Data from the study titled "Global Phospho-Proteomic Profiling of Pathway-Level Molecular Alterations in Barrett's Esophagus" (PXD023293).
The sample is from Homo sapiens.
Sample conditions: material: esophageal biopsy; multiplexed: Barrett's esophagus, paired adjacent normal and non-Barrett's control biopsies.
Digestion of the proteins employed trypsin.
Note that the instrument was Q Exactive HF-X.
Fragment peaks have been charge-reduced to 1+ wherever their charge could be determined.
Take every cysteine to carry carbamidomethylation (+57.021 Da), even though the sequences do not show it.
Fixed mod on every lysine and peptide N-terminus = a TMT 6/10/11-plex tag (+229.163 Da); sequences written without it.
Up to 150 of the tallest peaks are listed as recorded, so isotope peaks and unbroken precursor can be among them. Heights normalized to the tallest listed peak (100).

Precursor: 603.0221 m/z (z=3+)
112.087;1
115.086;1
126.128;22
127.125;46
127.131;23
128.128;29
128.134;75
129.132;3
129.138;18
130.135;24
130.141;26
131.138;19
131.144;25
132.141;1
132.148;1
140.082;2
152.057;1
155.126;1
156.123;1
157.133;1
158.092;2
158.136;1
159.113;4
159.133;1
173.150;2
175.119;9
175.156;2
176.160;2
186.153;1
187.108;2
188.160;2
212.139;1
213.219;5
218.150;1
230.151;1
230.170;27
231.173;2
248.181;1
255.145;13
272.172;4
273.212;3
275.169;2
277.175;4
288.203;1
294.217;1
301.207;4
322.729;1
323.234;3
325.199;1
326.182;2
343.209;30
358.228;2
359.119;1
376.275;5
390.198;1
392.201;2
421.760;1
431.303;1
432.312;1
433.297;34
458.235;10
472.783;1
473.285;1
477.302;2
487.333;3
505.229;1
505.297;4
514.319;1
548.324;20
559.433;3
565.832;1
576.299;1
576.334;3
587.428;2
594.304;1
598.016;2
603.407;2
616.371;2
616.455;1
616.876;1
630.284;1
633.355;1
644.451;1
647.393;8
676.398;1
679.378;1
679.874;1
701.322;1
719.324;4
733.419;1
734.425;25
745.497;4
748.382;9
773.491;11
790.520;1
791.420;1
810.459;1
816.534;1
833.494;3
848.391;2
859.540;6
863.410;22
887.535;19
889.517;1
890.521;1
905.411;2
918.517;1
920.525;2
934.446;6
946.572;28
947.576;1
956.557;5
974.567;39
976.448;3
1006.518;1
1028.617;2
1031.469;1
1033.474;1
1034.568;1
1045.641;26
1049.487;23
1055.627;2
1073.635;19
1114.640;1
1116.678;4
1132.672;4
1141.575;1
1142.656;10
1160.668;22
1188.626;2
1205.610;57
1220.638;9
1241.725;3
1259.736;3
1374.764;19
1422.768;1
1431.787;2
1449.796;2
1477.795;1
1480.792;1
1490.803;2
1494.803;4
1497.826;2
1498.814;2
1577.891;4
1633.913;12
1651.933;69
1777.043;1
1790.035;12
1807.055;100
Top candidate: KGENSVSVDGK (prob. 0.99)
Modifications: only the fixed ones; Elemental formula: C69[13C]12H138N17[15N]3O25; Bond coverage: 10 of 10; Protein's organism: Homo sapiens; Neutral mass: 1806.044 Da
Labelled peaks: y1 (376.275), y2 (433.297), y3 (548.324), y4 (647.393), y5 (734.425), y6 (833.494), y7 (920.525), y8 (1034.568), y10 (1220.638), b1 (587.428), b1++ (294.217), b2 (644.451), b2++ (322.729), b3 (773.491), b4 (887.535), b5 (974.567), b6 (1073.635), b7 (1160.668), b8 (1259.736), b9 (1374.764), b10 (1431.787), b5-H2O (956.557), b6-H2O (1055.627), b7-H2O (1142.656), b8-H2O (1241.725), b9-NH3++ (679.378), a1 (559.433), a2 (616.455), a3 (745.497), a4 (859.540), a5 (946.572), a6 (1045.641), a7 (1132.672), precursor (1807.055), whole tag (230.170), reporter ion (126.128), reporter ion (127.125), reporter ion (127.131), reporter ion (128.128), reporter ion (128.134), reporter ion (129.132), reporter ion (129.138), reporter ion (130.135), reporter ion (130.141), reporter ion (131.138), reporter ion (131.144), reporter ion iso1 (132.141), reporter ion iso1 (132.148), whole tag iso1 (231.173), b9-NH3++ iso1 (679.874), a5 iso1 (947.576)